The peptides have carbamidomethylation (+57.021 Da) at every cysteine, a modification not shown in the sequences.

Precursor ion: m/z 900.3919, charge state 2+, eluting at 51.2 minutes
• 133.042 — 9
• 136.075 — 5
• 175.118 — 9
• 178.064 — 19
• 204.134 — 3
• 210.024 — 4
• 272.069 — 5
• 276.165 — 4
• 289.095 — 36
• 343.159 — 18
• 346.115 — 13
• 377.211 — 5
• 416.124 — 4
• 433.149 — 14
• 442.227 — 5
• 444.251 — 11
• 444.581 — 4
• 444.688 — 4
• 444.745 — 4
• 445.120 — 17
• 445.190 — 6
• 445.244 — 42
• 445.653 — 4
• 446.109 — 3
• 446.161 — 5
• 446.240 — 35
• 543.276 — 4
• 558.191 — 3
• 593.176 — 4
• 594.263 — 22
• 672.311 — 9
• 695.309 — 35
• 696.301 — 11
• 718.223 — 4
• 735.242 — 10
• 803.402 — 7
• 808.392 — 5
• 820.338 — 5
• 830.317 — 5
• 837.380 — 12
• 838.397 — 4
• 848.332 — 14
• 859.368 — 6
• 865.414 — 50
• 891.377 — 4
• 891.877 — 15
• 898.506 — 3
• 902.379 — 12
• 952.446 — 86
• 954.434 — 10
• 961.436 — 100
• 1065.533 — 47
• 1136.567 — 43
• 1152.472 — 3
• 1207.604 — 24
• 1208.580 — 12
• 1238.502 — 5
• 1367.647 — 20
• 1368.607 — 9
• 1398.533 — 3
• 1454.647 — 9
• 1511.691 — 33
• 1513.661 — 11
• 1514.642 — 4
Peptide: CQGSCAALSGLTGCTTR
Assignment confidence: very high, 99%
Calculated mass: 1798.7760 Da | Precursor mass error: -3.8 ppm | Matched intensity: 56% | Bond coverage: 14 of 16 | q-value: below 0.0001 | Stretches of unproven order: C1-Q2, G13-C14
Peak assignments: 175.118 (y(1)); 276.165 (y(2)); 377.211 (y(3)); 594.263 (y(5)); 695.309 (y(6)); 808.392 (y(7)); 865.414 (y(8)); 952.446 (y(9)); 1065.533 (y(10)); 1136.567 (y(11)); 1207.604 (y(12)); 1367.647 (y(13)); 1454.647 (y(14)); 1511.691 (y(15)); 289.095 (b(2)); 346.115 (b(3)); 433.149 (b(4)); 593.176 (b(5)); 735.242 (b(7)); 848.332 (b(8)); 272.069 (b(2)-NH3); 416.124 (b(4)-NH3); 718.223 (b(7)-NH3); 830.317 (b(8)-H2O); 133.042 (a(1)); 820.338 (a(8)); 891.377 (parent-H2O++); 891.877 (parent-NH3++)

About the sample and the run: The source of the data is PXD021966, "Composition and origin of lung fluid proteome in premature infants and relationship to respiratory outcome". The sample was obtained from Homo sapiens. Conditions of this sample: material: tracheal aspirate; clinical group: intubated premature infant with lung injury. For digestion, trypsin was used. Fragmentation: HCD; instrument: Q Exactive.